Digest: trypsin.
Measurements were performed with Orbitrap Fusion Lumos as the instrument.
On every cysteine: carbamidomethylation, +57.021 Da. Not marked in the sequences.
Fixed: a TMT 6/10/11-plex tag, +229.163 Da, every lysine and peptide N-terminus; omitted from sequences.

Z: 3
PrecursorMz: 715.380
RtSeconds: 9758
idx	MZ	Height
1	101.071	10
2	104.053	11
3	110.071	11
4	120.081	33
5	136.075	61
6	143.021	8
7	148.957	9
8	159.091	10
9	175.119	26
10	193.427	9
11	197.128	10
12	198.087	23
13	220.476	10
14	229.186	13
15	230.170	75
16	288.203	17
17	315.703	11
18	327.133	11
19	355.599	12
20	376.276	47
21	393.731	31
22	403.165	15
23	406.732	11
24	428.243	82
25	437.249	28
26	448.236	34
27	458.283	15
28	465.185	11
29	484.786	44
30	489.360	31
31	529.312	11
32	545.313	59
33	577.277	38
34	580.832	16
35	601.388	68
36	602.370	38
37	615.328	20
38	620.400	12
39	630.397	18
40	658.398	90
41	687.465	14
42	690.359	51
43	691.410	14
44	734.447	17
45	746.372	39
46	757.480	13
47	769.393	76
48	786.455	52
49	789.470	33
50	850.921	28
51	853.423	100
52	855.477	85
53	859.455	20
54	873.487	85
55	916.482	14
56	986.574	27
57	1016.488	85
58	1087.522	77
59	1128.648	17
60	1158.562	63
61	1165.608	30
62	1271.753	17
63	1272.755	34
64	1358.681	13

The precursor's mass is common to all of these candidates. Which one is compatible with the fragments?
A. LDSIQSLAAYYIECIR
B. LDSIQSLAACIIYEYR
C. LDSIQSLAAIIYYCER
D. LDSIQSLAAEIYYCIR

Pick A, LDSIQSLAAYYIECIR.

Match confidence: secure
Fragment annotation: {"imm Q": 101.071, "imm Y": 136.075, "y1": 175.119, "intact tag": 230.170, "y2": 288.203, "int YY": 327.133, "int IEC": 403.165, "y3": 448.236, "b2": 458.283, "b3": 545.313, "y4": 577.277, "b4": 658.398, "y5": 690.359, "b5": 786.455, "y6": 853.423, "b6-H2O": 855.477, "b6": 873.487, "b7": 986.574, "y7": 1016.488, "y8": 1087.522, "b9": 1128.648, "y9": 1158.562, "y11": 1358.681}